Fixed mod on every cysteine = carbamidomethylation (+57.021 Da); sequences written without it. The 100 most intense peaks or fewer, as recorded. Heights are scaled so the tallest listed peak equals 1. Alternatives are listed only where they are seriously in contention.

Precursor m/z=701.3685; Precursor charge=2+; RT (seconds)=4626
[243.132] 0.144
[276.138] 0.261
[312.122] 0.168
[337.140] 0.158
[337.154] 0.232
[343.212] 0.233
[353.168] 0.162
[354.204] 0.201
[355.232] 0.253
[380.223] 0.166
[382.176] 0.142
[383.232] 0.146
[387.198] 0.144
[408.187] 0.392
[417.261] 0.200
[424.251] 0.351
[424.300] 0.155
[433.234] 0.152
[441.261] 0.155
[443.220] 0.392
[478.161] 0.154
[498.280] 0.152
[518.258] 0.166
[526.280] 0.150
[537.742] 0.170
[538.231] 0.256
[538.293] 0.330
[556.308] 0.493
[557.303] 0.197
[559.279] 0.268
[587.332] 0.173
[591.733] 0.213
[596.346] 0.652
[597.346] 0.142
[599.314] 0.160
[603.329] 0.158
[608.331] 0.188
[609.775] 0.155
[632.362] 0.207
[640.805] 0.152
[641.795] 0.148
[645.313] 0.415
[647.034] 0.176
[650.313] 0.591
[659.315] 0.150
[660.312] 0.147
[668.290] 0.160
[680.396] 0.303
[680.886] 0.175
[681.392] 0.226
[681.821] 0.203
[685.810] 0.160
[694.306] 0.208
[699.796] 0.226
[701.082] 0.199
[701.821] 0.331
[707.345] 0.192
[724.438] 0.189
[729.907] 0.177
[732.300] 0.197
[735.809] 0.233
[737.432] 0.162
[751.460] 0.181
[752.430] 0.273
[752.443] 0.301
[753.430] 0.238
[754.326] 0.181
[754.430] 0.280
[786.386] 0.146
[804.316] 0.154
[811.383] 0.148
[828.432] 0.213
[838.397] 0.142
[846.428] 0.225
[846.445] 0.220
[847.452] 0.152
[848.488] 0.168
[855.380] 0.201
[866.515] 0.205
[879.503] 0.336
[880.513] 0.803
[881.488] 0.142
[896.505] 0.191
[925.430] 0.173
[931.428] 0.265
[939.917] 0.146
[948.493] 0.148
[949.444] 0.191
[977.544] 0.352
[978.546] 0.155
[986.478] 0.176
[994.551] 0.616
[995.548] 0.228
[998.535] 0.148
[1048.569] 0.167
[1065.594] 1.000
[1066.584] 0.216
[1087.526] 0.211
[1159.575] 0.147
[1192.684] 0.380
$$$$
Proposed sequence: LLQSNPVLEAFGN - 0.55; or anything else - 0.45
Measured neutral mass: 1400.722 Da
Labelled peaks: y3+ +FGN 337.15, y4+ +A 408.19, y6+ +LE 650.31, y8+ +PV 846.43, b3+ +LLQ 355.23, b5+ +SN 556.31, b7+ +PV 752.43, b9+ +LE 994.55, b10+ +A 1065.59, y8-H2O+ 828.43, b4-H2O+ 424.25, b5-H2O+ 538.29, b8-NH3+ 848.49, b10-NH3+ 1048.57, a7+ 724.44, b7+ 13C 753.43, b9+ 13C 995.55

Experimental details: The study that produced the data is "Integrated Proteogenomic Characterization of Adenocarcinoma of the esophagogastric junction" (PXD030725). The material is from Homo sapiens. Experimental condition: material: esophagogastric junction tissue. The peptides result from digestion with trypsin. Acquisition was done on autoflex.